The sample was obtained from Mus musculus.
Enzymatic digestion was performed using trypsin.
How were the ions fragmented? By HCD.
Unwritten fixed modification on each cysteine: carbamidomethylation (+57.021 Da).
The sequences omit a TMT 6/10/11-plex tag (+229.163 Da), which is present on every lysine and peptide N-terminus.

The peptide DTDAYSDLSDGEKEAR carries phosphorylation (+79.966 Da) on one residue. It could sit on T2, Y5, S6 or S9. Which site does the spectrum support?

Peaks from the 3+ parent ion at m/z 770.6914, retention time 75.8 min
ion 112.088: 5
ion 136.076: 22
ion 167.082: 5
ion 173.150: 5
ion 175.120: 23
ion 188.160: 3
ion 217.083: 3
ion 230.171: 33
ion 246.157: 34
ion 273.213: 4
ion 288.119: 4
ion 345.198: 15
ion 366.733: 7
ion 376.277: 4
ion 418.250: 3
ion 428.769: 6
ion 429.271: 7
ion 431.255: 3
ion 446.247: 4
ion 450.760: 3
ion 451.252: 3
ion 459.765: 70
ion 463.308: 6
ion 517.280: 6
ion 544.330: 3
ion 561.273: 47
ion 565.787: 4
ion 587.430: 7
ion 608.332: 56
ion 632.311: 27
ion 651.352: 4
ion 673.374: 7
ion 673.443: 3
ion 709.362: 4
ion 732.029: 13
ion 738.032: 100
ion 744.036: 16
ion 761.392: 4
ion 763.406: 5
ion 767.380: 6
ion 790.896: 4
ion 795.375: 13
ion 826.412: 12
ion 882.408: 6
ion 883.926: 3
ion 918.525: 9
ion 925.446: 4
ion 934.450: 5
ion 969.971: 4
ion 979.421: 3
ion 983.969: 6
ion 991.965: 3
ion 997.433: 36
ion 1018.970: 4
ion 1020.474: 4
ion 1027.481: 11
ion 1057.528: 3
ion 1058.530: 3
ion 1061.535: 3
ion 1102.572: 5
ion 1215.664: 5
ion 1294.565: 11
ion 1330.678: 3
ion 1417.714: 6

S9 is the modified position, so the peptide reads DTDAYSDLS(+79.97)DGEKEAR. The ion evidence from b6 at 882.408 and b7 at 997.433 matches a modified S9 and not a modification on S6. It is S9, and not Y5, that fits b5 at 795.375, b6 at 882.408 and b7 at 997.433. It is S9, and not T2, that fits b3 at 561.273, b4 at 632.311 and b7 at 997.433.

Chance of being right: 99%
Annotation:
112.088  Imm-R-NH3
136.076  Imm-Y
175.120  y1
217.083  TD internal
230.171  tag ion
246.157  y2
288.119  TDA internal
345.198  b1
366.733  y4 2+
418.250  a2
431.255  y5 2+
446.247  b2
450.760  y6-H2O 2+
451.252  y6-NH3 2+
459.765  y6 2+
517.280  y7 2+
544.330  GEK internal
561.273  b3
608.332  y9-H3PO4 2+
632.311  b4
673.374  GEKE internal
709.362  y11-H3PO4 2+
738.032  parent-H3PO4 3+
767.380  a5
790.896  y12-H3PO4 2+
795.375  b5
826.412  y13-H3PO4 2+
882.408  b6
883.926  y14-H3PO4 2+
918.525  y6
934.450  y15-H3PO4 2+
979.421  b7-H2O
983.969  b14-H3PO4 2+
997.433  b7
1102.572  y8-H3PO4
1215.664  y9-H3PO4
1294.565  b10-H3PO4
1330.678  y10-H3PO4
1417.714  y11-H3PO4